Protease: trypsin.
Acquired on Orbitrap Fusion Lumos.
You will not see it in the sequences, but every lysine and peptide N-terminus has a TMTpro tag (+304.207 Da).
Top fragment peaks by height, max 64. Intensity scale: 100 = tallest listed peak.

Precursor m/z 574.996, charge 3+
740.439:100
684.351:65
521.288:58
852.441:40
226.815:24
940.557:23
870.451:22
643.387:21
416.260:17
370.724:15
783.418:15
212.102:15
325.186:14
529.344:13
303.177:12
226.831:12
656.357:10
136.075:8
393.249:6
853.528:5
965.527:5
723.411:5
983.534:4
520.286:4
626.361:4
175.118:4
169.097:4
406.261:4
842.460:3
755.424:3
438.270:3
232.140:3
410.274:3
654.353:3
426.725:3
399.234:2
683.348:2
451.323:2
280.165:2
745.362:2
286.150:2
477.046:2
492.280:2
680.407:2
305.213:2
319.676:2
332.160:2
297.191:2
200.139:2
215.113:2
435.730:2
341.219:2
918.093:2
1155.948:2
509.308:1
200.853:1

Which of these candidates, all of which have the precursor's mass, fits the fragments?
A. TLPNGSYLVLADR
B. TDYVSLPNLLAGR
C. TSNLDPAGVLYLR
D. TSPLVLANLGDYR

B (TDYVSLPNLLAGR).

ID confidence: 99%
Labelled peaks: 740.439 y7+ | 684.351 b3+ | 521.288 b2+ | 852.441 b5-H2O+ | 940.557 y9+ | 870.451 b5+ | 643.387 y6+ | 416.260 y4+ | 370.724 y7++ | 783.418 b4+ | 212.102 internal PN | 325.186 internal LPN | 529.344 y5+ | 303.177 y3+ | 656.357 a3+ | 136.075 immonium Y | 853.528 y8+ | 965.527 b6-H2O+ | 723.411 y7-NH3+ | 983.534 b6+ | 626.361 y6-NH3+ | 175.118 y1+ | 406.261 b1+ | 842.460 a5+ | 755.424 a4+ | 438.270 internal LPNL | 232.140 y2+ | 399.234 y4-NH3+ | 286.150 y3-NH3+ | 305.213 whole tag | 215.113 y2-NH3+ | 341.219 internal NLL | 509.308 internal PNLLA